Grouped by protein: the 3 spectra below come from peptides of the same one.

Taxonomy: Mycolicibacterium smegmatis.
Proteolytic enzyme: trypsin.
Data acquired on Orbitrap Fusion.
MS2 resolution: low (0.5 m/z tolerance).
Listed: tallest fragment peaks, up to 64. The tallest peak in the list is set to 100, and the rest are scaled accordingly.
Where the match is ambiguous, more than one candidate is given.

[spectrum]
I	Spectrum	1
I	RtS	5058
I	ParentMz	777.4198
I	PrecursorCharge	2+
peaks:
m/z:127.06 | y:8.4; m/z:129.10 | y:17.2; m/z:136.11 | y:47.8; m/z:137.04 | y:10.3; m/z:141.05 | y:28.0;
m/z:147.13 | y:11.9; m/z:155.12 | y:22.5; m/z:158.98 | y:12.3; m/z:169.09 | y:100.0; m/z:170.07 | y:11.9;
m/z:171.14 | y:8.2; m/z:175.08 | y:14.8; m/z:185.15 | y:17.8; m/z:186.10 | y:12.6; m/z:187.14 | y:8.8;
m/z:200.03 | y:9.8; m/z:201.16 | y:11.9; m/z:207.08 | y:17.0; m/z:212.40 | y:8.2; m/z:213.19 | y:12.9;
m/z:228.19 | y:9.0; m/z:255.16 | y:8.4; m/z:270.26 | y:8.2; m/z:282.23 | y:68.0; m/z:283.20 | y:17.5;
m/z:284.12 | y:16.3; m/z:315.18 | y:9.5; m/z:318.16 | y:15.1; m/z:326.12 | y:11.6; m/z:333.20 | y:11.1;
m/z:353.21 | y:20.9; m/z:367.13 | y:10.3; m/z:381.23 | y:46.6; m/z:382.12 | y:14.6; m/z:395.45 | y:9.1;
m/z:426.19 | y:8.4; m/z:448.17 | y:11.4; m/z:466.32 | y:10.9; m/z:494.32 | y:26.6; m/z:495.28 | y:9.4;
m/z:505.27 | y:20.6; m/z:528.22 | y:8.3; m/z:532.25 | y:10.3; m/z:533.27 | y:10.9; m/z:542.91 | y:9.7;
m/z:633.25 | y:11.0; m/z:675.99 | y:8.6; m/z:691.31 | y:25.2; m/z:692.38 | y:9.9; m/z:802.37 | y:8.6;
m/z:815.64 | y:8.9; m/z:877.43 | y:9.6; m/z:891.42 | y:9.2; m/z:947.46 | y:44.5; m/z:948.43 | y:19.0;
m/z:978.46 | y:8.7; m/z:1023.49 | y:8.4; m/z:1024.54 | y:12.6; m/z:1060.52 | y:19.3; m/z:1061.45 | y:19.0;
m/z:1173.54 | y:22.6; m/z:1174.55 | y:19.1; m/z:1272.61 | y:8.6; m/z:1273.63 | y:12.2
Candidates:
#1 PAIVLIGAQWGDEGK (prob. 0.99)
Explained peaks: 129.10 -> y1-H2O, 141.05 -> a2, 147.13 -> y1, 158.98 -> Imm-W, 169.09 -> b2, 282.23 -> b3, 315.18 -> y3-H2O, 333.20 -> y3, 353.21 -> a4, 381.23 -> b4, 382.12 -> b4 isotope, 448.17 -> y4, 466.32 -> a5, 494.32 -> b5, 495.28 -> b5 isotope, 505.27 -> y5, 691.31 -> y6, 692.38 -> y6 isotope, 802.37 -> y7-NH3, 947.46 -> y9, 948.43 -> y9 isotope, 1060.52 -> y10, 1173.54 -> y11, 1174.55 -> y11 isotope, 1272.61 -> y12

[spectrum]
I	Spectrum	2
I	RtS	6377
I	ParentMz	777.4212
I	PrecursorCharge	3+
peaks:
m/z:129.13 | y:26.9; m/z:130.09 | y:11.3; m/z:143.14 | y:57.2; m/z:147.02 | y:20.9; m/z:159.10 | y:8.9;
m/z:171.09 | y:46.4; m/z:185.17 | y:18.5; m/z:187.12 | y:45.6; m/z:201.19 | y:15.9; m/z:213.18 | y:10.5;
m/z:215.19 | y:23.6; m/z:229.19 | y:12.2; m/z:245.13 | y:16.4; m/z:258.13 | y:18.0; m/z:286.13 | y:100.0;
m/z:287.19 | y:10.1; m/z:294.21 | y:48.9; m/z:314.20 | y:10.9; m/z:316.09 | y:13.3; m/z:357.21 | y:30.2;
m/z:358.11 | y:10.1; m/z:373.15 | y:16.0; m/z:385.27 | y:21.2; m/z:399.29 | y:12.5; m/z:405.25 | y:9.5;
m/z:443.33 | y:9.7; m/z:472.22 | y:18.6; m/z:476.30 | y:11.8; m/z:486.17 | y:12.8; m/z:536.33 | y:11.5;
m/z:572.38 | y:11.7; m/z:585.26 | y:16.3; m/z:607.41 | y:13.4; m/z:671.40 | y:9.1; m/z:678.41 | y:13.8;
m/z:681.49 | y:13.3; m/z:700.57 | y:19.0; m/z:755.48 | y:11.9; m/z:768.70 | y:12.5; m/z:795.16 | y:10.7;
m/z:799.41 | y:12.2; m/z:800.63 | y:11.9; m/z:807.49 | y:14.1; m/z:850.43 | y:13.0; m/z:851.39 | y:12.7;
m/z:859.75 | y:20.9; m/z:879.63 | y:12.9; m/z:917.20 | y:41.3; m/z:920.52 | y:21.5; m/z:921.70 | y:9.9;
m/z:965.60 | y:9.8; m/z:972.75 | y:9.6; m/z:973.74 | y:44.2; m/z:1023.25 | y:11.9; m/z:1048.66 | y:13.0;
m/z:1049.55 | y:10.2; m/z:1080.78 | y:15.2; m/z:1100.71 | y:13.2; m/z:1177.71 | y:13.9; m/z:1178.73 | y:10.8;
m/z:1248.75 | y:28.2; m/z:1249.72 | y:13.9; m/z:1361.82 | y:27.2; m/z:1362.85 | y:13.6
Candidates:
#1 VADVLDEQVLAEKIEAALEFK (prob. 0.99)
Explained peaks: 129.13 -> y1-H2O, 143.14 -> a2, 147.02 -> y1, 171.09 -> b2, 258.13 -> a3, 286.13 -> b3, 294.21 -> y2, 357.21 -> a4, 385.27 -> b4, 405.25 -> y3-H2O, 536.33 -> y4, 607.41 -> y5, 678.41 -> y6, 681.49 -> y12²⁺, 795.16 -> y14²⁺, 807.49 -> y7, 859.75 -> y15²⁺, 917.20 -> y16²⁺, 920.52 -> y8, 921.70 -> y8 isotope, 973.74 -> y17²⁺, 1023.25 -> y18²⁺, 1048.66 -> y9, 1049.55 -> y9 isotope, 1080.78 -> y19²⁺, 1177.71 -> y10, 1178.73 -> y10 isotope, 1248.75 -> y11, 1249.72 -> y11 isotope, 1361.82 -> y12, 1362.85 -> y12 isotope

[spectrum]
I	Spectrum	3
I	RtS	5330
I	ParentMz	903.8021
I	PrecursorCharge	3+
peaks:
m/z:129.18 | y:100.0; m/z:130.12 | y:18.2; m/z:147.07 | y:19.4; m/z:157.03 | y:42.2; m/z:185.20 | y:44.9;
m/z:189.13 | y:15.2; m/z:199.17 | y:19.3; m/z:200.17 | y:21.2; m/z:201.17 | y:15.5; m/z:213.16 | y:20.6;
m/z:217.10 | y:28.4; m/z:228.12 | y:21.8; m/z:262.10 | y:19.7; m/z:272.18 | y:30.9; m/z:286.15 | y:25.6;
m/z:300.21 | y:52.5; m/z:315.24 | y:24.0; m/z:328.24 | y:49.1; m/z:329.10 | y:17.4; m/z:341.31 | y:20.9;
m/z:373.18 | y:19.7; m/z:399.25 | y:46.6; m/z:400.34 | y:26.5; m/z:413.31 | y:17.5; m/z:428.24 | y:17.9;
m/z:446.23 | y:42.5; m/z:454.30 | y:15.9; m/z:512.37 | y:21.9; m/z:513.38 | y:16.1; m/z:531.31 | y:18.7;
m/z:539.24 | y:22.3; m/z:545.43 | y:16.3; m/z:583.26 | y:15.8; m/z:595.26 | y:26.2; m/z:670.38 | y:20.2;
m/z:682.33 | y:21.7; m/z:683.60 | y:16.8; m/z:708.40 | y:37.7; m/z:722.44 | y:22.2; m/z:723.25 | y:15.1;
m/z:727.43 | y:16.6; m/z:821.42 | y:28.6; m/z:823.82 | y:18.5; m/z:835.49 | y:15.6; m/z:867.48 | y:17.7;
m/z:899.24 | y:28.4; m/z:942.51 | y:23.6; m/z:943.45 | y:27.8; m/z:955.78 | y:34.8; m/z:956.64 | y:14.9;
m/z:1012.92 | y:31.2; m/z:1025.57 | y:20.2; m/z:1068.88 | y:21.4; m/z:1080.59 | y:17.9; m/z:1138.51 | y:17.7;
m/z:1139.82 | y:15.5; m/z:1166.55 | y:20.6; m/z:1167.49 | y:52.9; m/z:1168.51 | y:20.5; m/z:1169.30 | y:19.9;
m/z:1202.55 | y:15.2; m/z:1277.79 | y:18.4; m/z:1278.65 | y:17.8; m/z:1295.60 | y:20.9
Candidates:
#1 GVDTSNLLISADAHLLM[+15.9949]PYHVAIDK (prob. 0.99)
Explained peaks: 129.18 -> a2 or y1-H2O, 147.07 -> y1, 157.03 -> b2, 262.10 -> y2, 272.18 -> b3, 373.18 -> b4, 428.24 -> y4-H2O, 446.23 -> y4, 545.43 -> y5 or y9²⁺, 670.38 -> b7-NH3, 682.33 -> y6, 899.24 -> y16²⁺, 942.51 -> y8, 955.78 -> y17²⁺, 1068.88 -> y19²⁺, 1202.55 -> y10

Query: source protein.
Adenylosuccinate synthetase (purA, A0QQH7).

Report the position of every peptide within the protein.
PAIVLIGAQWGDEGK (2-16), GVDTSNLLISADAHLLMPYHVAIDK (91-115), VADVLDEQVLAEKIEAALEFK (148-168).

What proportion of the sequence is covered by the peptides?
14% coverage, from 61 of 431 residues.